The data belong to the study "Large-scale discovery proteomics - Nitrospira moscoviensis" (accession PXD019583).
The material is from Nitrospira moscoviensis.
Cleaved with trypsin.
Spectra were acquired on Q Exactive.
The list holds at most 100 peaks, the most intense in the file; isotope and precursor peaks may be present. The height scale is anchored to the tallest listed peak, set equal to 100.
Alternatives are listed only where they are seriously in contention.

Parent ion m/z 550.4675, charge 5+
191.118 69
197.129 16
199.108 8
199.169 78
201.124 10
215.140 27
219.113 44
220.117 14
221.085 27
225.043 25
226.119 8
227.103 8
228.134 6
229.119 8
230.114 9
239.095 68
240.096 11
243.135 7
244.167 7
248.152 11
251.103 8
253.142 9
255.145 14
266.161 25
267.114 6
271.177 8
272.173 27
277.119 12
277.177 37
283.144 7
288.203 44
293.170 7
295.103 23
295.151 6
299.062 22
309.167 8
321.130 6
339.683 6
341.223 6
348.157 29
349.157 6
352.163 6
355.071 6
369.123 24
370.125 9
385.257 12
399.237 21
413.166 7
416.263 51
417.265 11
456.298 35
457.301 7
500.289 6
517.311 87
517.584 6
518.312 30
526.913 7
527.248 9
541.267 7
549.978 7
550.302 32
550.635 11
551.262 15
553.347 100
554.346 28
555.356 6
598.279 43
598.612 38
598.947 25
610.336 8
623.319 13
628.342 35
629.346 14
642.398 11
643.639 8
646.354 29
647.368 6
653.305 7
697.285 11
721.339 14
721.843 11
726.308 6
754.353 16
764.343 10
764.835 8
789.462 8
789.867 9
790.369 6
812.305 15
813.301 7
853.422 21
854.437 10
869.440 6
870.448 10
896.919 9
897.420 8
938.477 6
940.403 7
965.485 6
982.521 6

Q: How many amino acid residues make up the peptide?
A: 22 residues.

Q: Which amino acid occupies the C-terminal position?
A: Arginine, R.

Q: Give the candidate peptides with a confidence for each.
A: HKLEDMVKDSEEHVDYFETQLR (0.99)

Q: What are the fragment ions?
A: 248.152 b2-H2O, 266.161 b2, 271.177 y2-NH3, 288.203 y2, 352.163 internal HVD, 399.237 y3-NH3, 416.263 y3, 417.265 y3 13C, 500.289 y4-NH3, 517.311 y4, 518.312 y4 13C, 526.913 b13+++, 527.248 b13+++ 13C, 598.279 b15+++, 598.612 b15+++ 13C, 598.947 b15+++ 13C2, 623.319 b5, 628.342 y5-H2O, 629.346 y5-H2O 13C, 646.354 y5, 721.339 b12++, 721.843 b12++ 13C, 754.353 b6, 789.867 b13++, 790.369 b13++ 13C, 853.422 b7, 896.919 b15++, 897.420 b15++ 13C, 938.477 y7-H2O